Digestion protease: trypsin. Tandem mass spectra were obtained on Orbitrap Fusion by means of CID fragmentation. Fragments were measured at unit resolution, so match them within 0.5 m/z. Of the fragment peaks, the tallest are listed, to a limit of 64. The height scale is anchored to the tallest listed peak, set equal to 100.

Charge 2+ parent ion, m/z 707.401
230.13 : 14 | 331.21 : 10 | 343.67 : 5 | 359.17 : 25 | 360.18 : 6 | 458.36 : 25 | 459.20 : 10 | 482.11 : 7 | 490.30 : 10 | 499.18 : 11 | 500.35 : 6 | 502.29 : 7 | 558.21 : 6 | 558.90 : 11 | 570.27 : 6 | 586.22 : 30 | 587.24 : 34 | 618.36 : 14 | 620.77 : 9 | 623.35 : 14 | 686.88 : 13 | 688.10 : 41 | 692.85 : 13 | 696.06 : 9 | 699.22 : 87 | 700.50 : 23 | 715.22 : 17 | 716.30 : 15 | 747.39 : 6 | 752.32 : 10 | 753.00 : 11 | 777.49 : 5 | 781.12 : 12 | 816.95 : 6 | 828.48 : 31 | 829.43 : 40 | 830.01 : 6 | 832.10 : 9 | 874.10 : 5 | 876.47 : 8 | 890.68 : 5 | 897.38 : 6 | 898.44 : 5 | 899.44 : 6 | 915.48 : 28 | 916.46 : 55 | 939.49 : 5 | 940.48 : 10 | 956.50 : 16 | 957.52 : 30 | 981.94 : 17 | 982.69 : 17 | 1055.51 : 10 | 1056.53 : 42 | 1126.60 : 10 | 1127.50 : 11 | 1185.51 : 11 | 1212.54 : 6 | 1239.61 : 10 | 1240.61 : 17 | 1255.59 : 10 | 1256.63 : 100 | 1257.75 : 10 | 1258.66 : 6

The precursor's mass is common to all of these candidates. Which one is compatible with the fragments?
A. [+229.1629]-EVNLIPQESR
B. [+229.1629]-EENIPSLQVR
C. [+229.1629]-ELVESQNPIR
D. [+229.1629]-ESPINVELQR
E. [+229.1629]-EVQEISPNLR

E

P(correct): 0.99
Peaks accounted for: 499.18 y4; 699.22 y6 +IS; 828.48 y7 +E; 956.50 y8 +Q; 1055.51 y9 +V; 359.17 b1 +[+229.1629]-E; 458.36 b2 +V; 715.22 b4 +QE; 915.48 b6 +IS; 1126.60 b8 +PN; 1239.61 b9 +L; 482.11 y4-17; 939.49 y8-17; 897.38 b6-18; 331.21 a1; 558.21 a3; 586.22 b3 or y5; 360.18 b1 iso1; 459.20 b2 iso1